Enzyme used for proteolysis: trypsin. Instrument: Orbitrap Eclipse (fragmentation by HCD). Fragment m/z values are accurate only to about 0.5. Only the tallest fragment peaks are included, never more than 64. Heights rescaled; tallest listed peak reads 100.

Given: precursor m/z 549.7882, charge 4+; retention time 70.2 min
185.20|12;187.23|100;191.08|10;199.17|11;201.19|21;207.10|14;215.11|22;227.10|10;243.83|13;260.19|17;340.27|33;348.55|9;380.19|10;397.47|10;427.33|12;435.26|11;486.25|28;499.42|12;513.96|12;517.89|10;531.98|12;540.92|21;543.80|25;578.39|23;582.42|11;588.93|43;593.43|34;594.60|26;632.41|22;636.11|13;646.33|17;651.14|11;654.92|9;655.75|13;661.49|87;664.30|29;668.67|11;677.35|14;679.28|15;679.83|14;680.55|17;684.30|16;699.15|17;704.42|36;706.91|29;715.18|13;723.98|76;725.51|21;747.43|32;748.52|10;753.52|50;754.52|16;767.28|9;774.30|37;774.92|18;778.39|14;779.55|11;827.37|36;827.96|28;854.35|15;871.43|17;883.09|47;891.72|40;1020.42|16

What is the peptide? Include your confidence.
TLSLQFVHHIC[Carbamidomethyl]LTC[Carbamidomethyl]PEIK
Conf.: 99%
Other possibilities: none found

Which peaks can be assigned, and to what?
187.23: a2
215.11: b2
243.83: y4++
260.19: y2
486.25: y4
588.93: b10++
636.11: y10++
646.33: y5
661.49: y16+++
704.42: y11++
725.51: b12++
747.43: y6
748.52: y6 isotope
827.37: y13++
891.72: y14++
1020.42: y8

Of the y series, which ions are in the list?
y2, y4, y5, y6, y8, y10, y11, y13, y14 and y16.

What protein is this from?
Proteasome adapter and scaffold protein ECM29 (Ecpas, Q6PDI5), residues 368 to 385.